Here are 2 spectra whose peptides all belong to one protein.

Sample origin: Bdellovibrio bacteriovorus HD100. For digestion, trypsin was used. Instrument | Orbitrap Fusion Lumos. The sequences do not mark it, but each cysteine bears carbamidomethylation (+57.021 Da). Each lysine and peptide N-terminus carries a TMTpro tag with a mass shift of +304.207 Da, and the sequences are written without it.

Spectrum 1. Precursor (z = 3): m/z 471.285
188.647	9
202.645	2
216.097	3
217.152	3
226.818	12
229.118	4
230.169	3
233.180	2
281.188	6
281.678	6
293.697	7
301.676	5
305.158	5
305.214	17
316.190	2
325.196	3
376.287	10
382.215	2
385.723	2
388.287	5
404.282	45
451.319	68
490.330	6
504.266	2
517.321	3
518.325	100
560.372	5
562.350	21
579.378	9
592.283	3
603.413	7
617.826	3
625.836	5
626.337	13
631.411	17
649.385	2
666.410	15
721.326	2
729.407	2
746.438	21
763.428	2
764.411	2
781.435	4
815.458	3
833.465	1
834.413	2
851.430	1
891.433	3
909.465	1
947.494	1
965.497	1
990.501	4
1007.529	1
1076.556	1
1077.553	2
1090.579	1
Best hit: VNLDSQK - 0.99
Fragment assignments: [(216.10, "internal SQ"), (229.12, "internal LD"), (281.68, "y2-NH3++"), (305.21, "tag ion"), (325.20, "y3-NH3++"), (376.29, "a1"), (382.22, "y4-H2O++"), (404.28, "b1"), (451.32, "y1"), (490.33, "a2"), (518.33, "b2"), (562.35, "y2-NH3"), (579.38, "y2"), (603.41, "a3"), (631.41, "b3"), (649.39, "y3-NH3"), (666.41, "y3"), (729.41, "b4-NH3"), (746.44, "b4"), (763.43, "y4-H2O"), (764.41, "y4-NH3"), (781.44, "y4"), (815.46, "b5-H2O"), (833.47, "b5")]

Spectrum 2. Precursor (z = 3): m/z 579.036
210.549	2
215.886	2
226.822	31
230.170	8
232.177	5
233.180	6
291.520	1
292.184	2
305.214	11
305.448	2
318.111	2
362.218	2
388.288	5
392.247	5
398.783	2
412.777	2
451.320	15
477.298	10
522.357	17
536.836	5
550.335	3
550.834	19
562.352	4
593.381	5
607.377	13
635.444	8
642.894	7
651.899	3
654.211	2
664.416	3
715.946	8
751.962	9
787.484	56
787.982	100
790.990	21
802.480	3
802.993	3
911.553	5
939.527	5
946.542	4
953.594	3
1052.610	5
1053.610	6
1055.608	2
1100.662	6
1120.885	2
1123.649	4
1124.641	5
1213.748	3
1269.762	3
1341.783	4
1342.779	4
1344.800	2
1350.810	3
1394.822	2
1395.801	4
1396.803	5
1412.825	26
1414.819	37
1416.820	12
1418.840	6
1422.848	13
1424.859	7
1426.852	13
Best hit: SKEFIAK - 0.99
Fragment assignments: [(305.21, "tag ion"), (392.25, "b1"), (412.78, "b2++"), (451.32, "y1"), (477.30, "b3++"), (522.36, "y2"), (550.83, "b4++"), (607.38, "b5++"), (635.44, "y3"), (642.89, "b6++"), (911.55, "y5"), (953.59, "b3"), (1100.66, "b4"), (1213.75, "b5")]

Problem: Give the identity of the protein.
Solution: Putative hydrolase (Bd0978, Q6MP85).

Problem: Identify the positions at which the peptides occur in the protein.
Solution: SKEFIAK (212-218), VNLDSQK (262-268).

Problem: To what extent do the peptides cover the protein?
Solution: The protein has 317 residues and they cover 14 of them (4%).